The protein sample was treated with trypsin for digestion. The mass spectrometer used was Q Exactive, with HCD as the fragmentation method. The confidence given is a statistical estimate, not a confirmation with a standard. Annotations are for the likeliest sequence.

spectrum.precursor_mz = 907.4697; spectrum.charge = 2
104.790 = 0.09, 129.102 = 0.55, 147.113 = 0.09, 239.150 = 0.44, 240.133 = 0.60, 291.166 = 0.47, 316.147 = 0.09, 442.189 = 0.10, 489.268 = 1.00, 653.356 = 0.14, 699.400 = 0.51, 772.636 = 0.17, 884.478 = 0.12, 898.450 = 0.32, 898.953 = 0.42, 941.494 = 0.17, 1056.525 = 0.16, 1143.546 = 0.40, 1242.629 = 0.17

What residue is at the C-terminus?
K, lysine.

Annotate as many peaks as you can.
129.102 = y1-H2O, 147.113 = y1, 239.150 = b2-H2O, 240.133 = b2-NH3, 291.166 = y3, 316.147 = internal SDI, 442.189 = b4-NH3, 489.268 = y5, 653.356 = b6-H2O, 699.400 = y7, 884.478 = y9, 898.450 = p-H2O++, 898.953 = p-NH3++, 941.494 = y10, 1056.525 = y11, 1143.546 = y12, 1242.629 = y13

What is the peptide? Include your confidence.
QKSDIVSN[Deamidated]GGQPLPTSGK
Estimated probability: 99%

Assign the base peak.
The annotation at m/z 489.268 is y5, which stands for the last 5 residues (PTSGK), charge 1+.